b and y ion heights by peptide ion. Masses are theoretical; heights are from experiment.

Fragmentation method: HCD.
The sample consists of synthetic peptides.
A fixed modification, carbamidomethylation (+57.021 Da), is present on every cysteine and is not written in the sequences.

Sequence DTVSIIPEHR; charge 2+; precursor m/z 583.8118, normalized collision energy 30
175.119 6 (y_1)
217.082 21 (b_2)
312.178 16 (y_2)
316.150 6 (b_3)
326.182 4 (y_5 2+)
403.182 12 (b_4)
426.240 6 (y_7 2+)
441.220 2 (y_3)
475.775 6 (y_8 2+)
516.266 5 (b_5)
538.273 100 (y_4)
629.350 2 (b_6)
651.357 55 (y_5)
764.441 26 (y_6)
851.473 79 (y_7)
950.542 11 (y_8)

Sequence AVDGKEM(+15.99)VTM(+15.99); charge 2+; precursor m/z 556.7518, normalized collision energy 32
166.053 100 (y_1)
171.113 57 (b_2)
267.101 65 (y_2)
286.140 8 (b_3)
366.169 5 (y_3)
474.229 3 (b_9 2+)
600.299 6 (b_6)
747.334 16 (b_7)
770.342 4 (y_6)
827.364 15 (y_7)
846.403 19 (b_8)
942.391 94 (y_8)
947.450 13 (b_9)

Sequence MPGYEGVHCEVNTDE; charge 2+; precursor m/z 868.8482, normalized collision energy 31
148.060 60 (y_1)
229.101 59 (b_2)
263.087 100 (y_2)
286.122 49 (b_3)
364.135 54 (y_3)
449.185 22 (b_4)
478.178 52 (y_4)
516.207 20 (b_9 2+)
577.246 12 (y_5)
578.228 27 (b_5)
580.729 89 (b_10 2+)
630.263 51 (b_11 2+)
687.284 67 (b_12 2+)
734.318 30 (b_7)
737.808 18 (b_13 2+)
795.322 89 (b_14 2+)
803.328 63 (y_14 2+)
871.377 55 (b_8)
1003.379 45 (y_8)
1031.407 53 (b_9)
1159.468 24 (y_10)
1160.450 52 (b_10)
1259.518 85 (b_11)
1288.511 24 (y_11)
1373.561 27 (b_12)
1508.596 22 (y_13)
1605.649 13 (y_14)

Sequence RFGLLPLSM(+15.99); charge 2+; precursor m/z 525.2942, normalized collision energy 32
166.053 54 (y_1)
253.085 89 (y_2)
342.713 3 (b_6 2+)
361.198 1 (b_3)
366.169 3 (y_3)
463.222 37 (y_4)
474.282 17 (b_4)
576.306 3 (y_5)
587.366 100 (b_5)
684.419 4 (b_6)
797.503 61 (b_7)
884.535 28 (b_8)

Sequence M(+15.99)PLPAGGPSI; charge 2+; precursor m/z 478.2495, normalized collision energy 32
132.102 47 (y_1)
219.134 17 (y_2)
245.095 32 (b_2)
316.187 16 (y_3)
358.180 46 (b_3)
373.208 3 (y_4)
455.232 5 (b_4)
526.269 10 (b_5)
583.291 13 (b_6)
598.320 4 (y_7)
640.312 100 (b_7)
824.397 10 (b_9)

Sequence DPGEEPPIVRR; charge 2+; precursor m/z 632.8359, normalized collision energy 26
369.243 2 (y_6 2+)
526.796 2 (y_9 2+)
528.194 1 (b_5)
575.322 100 (y_10 2+)
737.478 2 (y_6)